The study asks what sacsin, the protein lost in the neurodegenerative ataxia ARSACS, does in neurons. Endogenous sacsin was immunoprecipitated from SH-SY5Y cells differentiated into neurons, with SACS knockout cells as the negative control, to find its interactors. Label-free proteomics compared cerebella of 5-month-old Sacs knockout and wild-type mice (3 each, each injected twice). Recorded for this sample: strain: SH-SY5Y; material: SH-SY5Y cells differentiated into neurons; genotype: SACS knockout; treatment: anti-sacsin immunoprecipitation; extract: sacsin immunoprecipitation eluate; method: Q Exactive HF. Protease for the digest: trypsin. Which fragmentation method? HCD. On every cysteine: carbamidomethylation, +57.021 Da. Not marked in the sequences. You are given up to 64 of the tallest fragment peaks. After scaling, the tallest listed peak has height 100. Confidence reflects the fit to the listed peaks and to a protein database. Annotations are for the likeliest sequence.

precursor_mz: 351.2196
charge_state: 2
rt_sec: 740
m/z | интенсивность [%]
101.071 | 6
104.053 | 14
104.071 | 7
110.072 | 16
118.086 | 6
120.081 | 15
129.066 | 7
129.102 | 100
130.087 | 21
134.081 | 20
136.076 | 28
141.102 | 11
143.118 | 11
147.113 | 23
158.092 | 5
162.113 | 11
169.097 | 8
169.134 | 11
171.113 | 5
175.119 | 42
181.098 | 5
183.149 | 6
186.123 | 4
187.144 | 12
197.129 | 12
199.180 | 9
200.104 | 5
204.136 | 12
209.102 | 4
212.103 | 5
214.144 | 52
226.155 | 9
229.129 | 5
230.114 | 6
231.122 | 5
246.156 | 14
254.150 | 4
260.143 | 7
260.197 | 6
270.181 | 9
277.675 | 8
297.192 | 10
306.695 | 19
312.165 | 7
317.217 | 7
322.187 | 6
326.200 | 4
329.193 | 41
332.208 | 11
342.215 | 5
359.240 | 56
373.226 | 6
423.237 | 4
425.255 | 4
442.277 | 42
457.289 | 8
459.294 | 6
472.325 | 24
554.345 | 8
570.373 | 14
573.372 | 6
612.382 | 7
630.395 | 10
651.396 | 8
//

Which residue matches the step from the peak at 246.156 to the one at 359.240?
The observed gap, 113.084, agrees with the residue mass of leucine or isoleucine (L/I), 113.084.

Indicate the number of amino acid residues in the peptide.
Residues: 7.

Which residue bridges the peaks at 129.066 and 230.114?
Between the peaks lies a gap of 101.048, matching threonine (T), for which the residue mass is 101.048.

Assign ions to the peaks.
175.119 y1, 246.156 y2, 359.240 y3, 472.325 y4, 573.372 y5, 630.395 y6, 129.066 b2, 230.114 b3, 158.092 y1-17, 229.129 y2-17, 612.382 y6-18, 306.695 y6-18^2, 212.103 b3-18, 101.071 a2, 342.215 p-18^2

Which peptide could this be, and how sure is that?
AGTIIAR
Match probability: 99%